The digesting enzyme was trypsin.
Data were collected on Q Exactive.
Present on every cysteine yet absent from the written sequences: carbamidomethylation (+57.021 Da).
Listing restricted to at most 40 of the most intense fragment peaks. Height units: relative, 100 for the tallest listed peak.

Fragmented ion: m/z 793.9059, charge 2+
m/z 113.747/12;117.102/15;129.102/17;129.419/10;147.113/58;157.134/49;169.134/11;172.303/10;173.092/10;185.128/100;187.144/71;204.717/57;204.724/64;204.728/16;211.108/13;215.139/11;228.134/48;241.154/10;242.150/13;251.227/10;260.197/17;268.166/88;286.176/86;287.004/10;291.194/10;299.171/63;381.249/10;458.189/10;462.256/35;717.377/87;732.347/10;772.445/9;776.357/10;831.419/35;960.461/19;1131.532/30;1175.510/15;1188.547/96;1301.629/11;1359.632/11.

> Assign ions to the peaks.
y1-H2O (129.102) | y1 (147.113) | a2 (157.134) | internal-AT (173.092) | b2 (185.128) | internal-TL-CO (187.144) | internal-TL (215.139) | internal-LGG (228.134) | y2 (260.197) | b3-H2O (268.166) | b3 (286.176) | b4-H2O (381.249) | internal-PSASD (458.189) | y4 (462.256) | y7 (717.377) | y8 (831.419) | y9 (960.461) | y11 (1131.532) | y12 (1188.547) | y13 (1301.629)

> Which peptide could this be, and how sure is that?
LATLGGNENPSASDIK (prob. 0.99)

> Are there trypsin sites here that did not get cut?
Zero missed sites.

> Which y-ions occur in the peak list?
y1, y2, y4, y7, y8, y9, y11, y12 and y13.